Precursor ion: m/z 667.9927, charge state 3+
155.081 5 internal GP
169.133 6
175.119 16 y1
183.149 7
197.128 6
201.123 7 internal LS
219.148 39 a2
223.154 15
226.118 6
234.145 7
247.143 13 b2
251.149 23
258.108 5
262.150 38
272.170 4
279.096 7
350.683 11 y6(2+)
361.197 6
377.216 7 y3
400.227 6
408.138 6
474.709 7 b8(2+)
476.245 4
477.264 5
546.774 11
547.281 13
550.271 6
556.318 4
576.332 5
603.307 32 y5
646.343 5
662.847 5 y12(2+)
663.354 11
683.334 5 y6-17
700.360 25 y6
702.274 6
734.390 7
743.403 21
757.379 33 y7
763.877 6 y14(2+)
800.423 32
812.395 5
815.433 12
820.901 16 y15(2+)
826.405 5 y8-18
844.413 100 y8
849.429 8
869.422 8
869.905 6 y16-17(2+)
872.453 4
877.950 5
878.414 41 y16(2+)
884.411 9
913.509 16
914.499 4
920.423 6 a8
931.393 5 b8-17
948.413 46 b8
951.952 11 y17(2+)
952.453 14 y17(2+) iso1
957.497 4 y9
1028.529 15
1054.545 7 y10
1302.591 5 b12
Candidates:
* VFDNSDRNPLSGPPETTR [0.99]
PTMs: none
Monoisotopic mass: 2000.9552 Da
Error: +0.5 ppm
Matched intensity: 57%
Cleavages seen: 13 of 17
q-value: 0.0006

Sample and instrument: Proteolytic enzyme: trypsin. These are HCD spectra acquired on Q Exactive.